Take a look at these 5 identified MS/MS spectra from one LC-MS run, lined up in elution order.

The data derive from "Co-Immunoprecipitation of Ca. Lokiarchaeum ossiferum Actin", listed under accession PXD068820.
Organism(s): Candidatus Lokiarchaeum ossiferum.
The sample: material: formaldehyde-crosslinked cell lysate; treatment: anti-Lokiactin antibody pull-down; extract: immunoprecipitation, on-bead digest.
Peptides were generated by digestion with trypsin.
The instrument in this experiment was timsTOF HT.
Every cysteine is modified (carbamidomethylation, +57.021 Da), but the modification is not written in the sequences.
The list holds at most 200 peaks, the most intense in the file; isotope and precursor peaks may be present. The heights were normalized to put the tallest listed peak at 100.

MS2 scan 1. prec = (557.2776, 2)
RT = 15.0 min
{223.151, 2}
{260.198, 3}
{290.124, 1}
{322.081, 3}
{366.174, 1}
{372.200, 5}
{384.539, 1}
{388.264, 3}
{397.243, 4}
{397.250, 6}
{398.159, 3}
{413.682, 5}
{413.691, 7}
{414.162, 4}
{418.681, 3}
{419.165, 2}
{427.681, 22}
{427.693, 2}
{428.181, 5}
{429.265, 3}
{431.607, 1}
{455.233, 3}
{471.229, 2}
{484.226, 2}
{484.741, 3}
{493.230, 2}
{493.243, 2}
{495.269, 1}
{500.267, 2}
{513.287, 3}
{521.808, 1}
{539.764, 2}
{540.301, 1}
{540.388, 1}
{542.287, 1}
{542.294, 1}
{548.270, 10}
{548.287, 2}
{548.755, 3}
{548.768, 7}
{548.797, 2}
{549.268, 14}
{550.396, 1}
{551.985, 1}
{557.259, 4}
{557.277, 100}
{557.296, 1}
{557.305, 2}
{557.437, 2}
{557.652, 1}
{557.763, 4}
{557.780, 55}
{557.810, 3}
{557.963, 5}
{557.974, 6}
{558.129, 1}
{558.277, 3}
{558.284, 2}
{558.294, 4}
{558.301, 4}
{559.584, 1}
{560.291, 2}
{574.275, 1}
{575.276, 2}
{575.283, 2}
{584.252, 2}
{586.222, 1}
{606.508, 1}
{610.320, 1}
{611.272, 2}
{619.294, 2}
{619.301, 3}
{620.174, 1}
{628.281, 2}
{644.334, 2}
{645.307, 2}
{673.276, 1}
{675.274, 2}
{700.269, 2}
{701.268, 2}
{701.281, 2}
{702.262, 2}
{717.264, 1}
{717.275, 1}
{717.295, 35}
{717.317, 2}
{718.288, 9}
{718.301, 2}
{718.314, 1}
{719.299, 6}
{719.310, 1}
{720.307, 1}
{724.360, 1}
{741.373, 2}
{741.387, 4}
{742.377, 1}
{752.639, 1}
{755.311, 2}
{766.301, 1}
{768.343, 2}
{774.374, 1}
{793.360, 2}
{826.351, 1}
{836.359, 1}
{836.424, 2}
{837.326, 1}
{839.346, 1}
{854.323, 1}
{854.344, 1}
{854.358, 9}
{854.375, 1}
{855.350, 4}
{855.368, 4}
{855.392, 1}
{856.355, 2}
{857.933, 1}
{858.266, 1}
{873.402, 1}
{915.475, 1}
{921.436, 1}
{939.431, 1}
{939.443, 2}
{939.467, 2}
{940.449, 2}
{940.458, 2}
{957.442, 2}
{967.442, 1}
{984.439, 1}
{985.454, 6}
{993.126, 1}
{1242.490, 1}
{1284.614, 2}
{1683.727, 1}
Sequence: RANEMDHLK (confidence 0.85)
Fragment assignments: 260.198 = y(2), 366.174 = int. DHL, 397.250 = y(3), 418.681 = b(7)-H2O 2+, 419.165 = b(7)-NH3 2+, 427.681 = b(7) 2+, 428.181 = b(7) 2+ iso1, 471.229 = b(4), 484.226 = b(8) 2+, 548.270 = p-H2O 2+, 548.755 = p-NH3 2+, 548.768 = p-H2O 2+ iso1, 557.277 = p 2+, 584.252 = b(5)-H2O, 700.269 = b(6)-NH3, 717.295 = b(6), 718.301 = b(6) iso1, 719.310 = b(6) iso2, 836.359 = b(7)-H2O, 837.326 = b(7)-NH3, 854.358 = b(7), 855.368 = b(7) iso1, 939.431 = y(8)-H2O, 939.443 = a(8), 940.449 = a(8) iso1, 957.442 = y(8), 967.442 = b(8)

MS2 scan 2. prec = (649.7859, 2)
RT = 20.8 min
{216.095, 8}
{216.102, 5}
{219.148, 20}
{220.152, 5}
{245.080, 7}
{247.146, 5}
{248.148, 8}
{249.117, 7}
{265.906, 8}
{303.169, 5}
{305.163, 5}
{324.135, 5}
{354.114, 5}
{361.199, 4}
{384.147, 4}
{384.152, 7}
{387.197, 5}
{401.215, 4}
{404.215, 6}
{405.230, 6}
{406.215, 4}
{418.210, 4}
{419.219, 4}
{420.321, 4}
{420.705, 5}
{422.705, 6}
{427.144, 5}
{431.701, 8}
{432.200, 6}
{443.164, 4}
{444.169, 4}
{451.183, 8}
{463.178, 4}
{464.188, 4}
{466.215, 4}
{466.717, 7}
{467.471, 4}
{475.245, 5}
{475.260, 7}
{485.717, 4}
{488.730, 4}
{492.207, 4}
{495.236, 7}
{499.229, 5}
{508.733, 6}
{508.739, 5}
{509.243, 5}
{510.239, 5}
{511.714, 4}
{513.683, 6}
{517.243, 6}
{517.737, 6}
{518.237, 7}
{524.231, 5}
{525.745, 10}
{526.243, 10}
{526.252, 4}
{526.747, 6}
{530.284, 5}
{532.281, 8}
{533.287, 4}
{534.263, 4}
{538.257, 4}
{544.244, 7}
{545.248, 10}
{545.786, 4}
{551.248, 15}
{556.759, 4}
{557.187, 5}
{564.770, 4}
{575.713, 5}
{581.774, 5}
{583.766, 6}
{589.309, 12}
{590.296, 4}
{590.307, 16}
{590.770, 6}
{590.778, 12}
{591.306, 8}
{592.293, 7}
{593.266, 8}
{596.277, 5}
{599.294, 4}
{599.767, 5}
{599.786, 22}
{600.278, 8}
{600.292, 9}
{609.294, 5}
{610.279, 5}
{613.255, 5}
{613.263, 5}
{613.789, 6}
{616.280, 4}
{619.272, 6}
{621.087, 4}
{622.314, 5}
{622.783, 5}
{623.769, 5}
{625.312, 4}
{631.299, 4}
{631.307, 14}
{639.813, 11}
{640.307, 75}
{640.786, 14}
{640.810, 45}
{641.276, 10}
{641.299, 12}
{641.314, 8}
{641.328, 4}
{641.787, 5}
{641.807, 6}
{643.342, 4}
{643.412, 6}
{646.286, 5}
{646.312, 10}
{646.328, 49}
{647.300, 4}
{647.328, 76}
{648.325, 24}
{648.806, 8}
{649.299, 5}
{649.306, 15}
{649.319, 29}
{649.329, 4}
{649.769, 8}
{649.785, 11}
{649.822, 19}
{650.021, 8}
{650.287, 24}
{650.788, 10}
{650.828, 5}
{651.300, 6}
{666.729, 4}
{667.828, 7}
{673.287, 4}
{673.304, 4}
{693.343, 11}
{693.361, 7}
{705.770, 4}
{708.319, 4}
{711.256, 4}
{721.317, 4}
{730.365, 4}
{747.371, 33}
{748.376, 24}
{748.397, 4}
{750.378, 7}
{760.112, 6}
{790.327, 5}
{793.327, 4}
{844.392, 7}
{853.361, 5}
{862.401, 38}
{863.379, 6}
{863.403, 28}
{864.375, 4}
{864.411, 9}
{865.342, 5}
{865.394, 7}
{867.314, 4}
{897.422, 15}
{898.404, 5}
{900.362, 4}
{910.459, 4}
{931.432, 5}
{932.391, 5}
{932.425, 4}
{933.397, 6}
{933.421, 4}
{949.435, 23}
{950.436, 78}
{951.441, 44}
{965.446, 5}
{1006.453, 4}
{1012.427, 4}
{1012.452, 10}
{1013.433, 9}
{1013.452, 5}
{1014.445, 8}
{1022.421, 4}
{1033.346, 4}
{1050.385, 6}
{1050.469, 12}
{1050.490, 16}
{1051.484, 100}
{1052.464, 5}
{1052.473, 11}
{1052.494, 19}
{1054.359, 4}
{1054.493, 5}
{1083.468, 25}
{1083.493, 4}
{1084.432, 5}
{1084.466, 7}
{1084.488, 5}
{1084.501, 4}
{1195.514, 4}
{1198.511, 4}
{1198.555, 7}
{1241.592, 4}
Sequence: NTADGM(+15.99)AFQAEK (confidence 0.90)
Fragment assignments: 216.095 = b(2), 384.152 = b(4)-H2O, 420.705 = y(7) 2+, 475.260 = y(4), 583.766 = y(11)-H2O 2+, 613.263 = b(7)-CH4SO, 622.314 = y(5), 640.786 = p-H2O 2+, 641.276 = p-NH3 2+, 693.361 = y(6), 897.422 = y(8), 1012.452 = y(9), 1013.452 = y(9) iso1, 1083.468 = y(10), 1084.466 = y(10) iso1

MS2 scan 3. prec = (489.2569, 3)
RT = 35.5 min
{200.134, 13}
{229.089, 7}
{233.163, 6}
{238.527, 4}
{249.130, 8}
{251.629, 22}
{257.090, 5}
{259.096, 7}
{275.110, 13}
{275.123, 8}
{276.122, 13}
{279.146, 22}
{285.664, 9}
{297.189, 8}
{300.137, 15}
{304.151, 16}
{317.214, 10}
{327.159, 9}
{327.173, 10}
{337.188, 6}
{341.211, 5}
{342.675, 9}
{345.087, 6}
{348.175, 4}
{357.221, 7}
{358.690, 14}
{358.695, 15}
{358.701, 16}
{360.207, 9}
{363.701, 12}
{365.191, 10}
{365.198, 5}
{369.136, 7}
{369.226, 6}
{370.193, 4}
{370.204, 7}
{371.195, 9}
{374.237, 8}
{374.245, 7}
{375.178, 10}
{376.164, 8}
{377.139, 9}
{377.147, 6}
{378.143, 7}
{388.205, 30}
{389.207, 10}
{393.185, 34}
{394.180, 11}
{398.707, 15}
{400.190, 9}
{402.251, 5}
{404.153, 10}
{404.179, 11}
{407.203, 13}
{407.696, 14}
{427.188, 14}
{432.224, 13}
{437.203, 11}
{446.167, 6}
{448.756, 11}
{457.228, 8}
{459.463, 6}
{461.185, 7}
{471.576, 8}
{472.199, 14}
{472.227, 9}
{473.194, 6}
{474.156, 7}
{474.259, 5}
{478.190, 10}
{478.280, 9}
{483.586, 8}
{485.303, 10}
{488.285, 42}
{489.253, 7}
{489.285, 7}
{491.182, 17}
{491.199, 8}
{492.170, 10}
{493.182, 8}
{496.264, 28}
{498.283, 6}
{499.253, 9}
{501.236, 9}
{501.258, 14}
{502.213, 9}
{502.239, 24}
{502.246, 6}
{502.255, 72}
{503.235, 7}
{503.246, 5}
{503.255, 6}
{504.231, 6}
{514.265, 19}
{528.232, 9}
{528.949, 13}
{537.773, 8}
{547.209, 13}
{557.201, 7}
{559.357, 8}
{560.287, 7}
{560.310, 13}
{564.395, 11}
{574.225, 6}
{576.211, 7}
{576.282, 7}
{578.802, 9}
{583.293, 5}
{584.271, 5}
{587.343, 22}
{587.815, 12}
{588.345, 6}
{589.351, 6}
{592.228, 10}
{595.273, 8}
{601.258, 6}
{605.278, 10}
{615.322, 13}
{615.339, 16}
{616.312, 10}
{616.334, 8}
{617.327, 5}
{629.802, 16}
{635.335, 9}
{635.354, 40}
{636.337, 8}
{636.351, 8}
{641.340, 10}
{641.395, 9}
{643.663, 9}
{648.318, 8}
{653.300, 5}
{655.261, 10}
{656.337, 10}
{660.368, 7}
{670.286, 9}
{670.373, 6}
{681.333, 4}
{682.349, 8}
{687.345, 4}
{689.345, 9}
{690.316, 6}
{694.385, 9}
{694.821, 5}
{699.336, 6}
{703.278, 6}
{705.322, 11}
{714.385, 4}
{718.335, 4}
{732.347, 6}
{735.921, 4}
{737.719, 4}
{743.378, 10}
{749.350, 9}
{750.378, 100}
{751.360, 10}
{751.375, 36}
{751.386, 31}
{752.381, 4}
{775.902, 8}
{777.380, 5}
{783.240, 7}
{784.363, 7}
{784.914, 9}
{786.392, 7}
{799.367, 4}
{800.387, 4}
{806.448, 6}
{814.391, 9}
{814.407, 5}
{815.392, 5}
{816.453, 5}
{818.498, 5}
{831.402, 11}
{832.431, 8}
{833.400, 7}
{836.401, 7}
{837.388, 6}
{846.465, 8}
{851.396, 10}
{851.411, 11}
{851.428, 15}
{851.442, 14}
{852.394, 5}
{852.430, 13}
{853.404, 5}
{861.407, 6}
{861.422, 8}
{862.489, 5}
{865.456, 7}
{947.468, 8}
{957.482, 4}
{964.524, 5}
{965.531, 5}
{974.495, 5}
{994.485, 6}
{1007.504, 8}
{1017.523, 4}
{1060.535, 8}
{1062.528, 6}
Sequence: HHINLTDFNNIK (confidence 0.99)
Fragment assignments: 251.629 = b(4) 2+, 275.123 = b(2), 358.695 = b(6) 2+, 360.207 = a(3), 365.191 = int. HIN, 370.193 = b(3)-H2O, 374.237 = y(3), 376.164 = int. FNN, 377.147 = int. DFN, 388.205 = b(3), 389.207 = b(3) iso1, 407.203 = b(7)-H2O 2+, 407.696 = b(7)-NH3 2+, 474.259 = a(4), 478.190 = int. TDFN, 478.280 = int. HINL, 483.586 = p-NH3 3+, 489.253 = p 3+, 502.255 = b(4), 503.255 = b(4) iso1, 587.343 = a(5), 587.815 = y(10)-NH3 2+, 588.345 = a(5) iso1, 595.273 = b(10)-NH3 2+, 615.339 = b(5), 635.354 = y(5), 636.351 = y(5) iso1, 656.337 = y(11)-NH3 2+, 750.378 = y(6), 751.375 = y(6) iso1, 751.386 = y(6) iso1, 752.381 = y(6) iso2, 814.391 = b(7)-NH3, 815.392 = b(7)-NH3 iso1, 831.402 = b(7), 833.400 = y(7)-H2O, 851.428 = y(7), 852.430 = y(7) iso1, 947.468 = y(8)-NH3, 964.524 = y(8), 965.531 = y(8) iso1, 1060.535 = y(9)-H2O

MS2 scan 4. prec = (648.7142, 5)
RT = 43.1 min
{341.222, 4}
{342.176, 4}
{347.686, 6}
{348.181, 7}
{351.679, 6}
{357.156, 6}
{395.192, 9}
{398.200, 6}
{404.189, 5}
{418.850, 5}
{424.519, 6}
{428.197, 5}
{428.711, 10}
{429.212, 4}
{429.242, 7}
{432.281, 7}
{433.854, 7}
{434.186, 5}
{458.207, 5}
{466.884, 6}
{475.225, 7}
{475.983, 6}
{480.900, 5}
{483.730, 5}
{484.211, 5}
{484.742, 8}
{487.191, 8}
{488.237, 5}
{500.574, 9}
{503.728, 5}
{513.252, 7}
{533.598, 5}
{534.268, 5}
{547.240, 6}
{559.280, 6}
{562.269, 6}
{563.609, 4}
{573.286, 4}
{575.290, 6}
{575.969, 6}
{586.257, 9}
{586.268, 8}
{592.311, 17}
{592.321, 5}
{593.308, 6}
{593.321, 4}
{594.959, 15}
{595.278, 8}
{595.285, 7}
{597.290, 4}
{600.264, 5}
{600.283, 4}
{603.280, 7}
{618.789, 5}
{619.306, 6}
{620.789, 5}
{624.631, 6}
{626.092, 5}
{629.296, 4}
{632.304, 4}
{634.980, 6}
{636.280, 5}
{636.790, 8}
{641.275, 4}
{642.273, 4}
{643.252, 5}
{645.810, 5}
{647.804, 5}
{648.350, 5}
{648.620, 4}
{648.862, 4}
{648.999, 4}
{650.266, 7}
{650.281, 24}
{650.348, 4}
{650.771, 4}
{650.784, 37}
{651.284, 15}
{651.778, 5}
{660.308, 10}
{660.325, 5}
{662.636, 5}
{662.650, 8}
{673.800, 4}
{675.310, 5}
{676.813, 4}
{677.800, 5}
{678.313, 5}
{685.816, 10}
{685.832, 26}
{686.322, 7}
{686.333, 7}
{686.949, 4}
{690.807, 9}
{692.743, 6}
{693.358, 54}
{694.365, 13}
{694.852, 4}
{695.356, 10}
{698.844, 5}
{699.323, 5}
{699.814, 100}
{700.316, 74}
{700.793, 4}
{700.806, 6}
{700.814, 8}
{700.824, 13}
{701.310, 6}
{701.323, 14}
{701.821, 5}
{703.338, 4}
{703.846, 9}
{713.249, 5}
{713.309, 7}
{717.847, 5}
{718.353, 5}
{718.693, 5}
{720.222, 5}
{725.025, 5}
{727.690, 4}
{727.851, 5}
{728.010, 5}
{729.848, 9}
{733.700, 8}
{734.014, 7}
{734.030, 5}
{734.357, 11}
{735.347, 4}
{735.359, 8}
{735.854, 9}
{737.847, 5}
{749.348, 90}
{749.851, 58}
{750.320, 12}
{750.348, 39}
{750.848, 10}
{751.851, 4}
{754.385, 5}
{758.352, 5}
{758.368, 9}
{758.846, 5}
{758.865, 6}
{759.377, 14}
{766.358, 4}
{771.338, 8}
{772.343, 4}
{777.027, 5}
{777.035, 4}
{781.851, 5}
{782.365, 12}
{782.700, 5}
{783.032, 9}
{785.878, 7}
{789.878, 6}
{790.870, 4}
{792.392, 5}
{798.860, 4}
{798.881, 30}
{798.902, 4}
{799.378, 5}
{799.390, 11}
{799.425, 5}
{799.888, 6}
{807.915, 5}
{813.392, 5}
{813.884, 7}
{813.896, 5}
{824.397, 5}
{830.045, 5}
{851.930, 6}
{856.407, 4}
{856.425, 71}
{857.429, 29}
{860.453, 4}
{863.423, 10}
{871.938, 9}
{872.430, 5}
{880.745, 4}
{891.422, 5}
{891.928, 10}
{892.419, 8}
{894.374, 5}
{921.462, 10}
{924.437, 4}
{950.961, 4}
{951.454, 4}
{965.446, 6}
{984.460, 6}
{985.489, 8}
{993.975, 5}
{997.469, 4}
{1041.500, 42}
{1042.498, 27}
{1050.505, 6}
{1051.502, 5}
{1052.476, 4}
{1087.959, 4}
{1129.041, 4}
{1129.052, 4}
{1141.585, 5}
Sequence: RHNM(+15.99)KPEECTVVVQGFGNVGQYTCLTAK (confidence 0.90)
Fragment assignments: 342.176 = b(5) 2+, 428.711 = y(7) 2+, 429.212 = y(7) 2+ iso1, 432.281 = y(4), 433.854 = b(10) 3+, 434.186 = b(10) 3+ iso1, 466.884 = b(11) 3+, 483.730 = y(8)-H2O 2+, 562.269 = y(10)-NH3 2+, 575.290 = y(5)-NH3, 592.311 = y(5), 619.306 = y(11)-NH3 2+, 641.275 = b(10)-H2O 2+, 662.650 = b(17) 3+, 690.807 = b(11)-H2O 2+, 693.358 = y(6), 694.365 = y(6) iso1, 699.814 = b(11) 2+, 700.316 = b(11) 2+ iso1, 700.814 = b(11) 2+ iso2, 701.310 = b(11) 2+ iso3, 729.848 = y(13) 2+, 749.348 = b(12) 2+, 749.851 = b(12) 2+ iso1, 750.348 = b(12) 2+ iso2, 750.848 = b(12) 2+ iso3, 758.368 = y(14) 2+, 758.865 = y(14) 2+ iso1, 789.878 = b(13)-H2O 2+, 798.881 = b(13) 2+, 799.378 = b(13) 2+ iso1, 813.392 = y(15)-H2O 2+, 813.884 = y(15)-NH3 2+, 813.896 = y(15)-H2O 2+ iso1, 856.425 = y(7), 857.429 = y(7) iso1, 863.423 = y(16)-NH3 2+, 871.938 = y(16) 2+, 891.422 = b(15) 2+, 891.928 = b(15) 2+ iso1, 892.419 = b(7)-NH3, 921.462 = y(17) 2+, 984.460 = b(17)-H2O 2+, 1041.500 = y(9), 1042.498 = y(9) iso1, 1050.505 = b(18) 2+

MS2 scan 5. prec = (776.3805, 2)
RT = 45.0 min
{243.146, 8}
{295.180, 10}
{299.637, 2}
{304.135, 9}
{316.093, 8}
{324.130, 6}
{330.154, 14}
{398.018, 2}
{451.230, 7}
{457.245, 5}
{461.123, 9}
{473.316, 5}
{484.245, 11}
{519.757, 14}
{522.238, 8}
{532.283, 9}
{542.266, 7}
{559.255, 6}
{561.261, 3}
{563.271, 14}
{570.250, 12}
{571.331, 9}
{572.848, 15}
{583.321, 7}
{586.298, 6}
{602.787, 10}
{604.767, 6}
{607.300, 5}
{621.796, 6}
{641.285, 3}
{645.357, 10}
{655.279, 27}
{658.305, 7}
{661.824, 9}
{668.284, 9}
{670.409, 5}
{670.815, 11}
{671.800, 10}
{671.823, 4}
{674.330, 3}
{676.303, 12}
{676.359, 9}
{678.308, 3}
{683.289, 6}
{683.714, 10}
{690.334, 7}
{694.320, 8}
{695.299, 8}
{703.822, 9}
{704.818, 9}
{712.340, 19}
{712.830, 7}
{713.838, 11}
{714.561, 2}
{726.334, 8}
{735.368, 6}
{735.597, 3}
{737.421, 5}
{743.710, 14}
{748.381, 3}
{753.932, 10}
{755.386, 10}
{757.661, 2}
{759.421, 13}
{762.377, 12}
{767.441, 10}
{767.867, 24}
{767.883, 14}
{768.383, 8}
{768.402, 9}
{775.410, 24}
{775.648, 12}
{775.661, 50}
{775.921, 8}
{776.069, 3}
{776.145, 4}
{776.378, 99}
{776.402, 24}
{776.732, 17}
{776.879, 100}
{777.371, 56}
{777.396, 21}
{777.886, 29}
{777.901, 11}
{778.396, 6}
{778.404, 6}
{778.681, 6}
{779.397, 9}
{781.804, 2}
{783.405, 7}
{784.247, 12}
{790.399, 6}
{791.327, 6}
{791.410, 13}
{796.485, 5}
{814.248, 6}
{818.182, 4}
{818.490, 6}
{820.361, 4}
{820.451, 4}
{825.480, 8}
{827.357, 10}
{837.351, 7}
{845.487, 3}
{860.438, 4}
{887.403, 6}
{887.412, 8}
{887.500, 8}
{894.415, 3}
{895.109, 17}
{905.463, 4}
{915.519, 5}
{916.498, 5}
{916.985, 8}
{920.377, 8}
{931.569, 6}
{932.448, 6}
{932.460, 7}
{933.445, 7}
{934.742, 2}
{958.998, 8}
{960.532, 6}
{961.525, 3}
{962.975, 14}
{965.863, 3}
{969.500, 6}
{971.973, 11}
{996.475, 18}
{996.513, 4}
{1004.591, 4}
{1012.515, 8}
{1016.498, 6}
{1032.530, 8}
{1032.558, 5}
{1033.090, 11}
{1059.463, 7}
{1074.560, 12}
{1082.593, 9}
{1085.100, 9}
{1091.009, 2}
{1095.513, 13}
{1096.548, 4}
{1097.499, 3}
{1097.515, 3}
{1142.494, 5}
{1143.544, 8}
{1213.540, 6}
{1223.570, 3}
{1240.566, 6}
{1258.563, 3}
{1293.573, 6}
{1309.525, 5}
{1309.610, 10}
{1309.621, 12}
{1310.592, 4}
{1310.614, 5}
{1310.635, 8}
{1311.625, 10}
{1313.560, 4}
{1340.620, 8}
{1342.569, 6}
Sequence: KNPDTSFSAFYFK (confidence 0.90)
Fragment assignments: 243.146 = b(2), 457.245 = y(3), 694.320 = b(12)-H2O 2+, 703.822 = y(12)-NH3 2+, 712.340 = y(12) 2+, 762.377 = y(6), 767.867 = p-NH3 2+, 776.378 = p 2+, 776.879 = p 2+ iso1, 996.475 = y(8), 1095.513 = b(10), 1097.515 = y(9), 1240.566 = b(11)-H2O, 1258.563 = b(11), 1309.610 = y(11), 1310.614 = y(11) iso1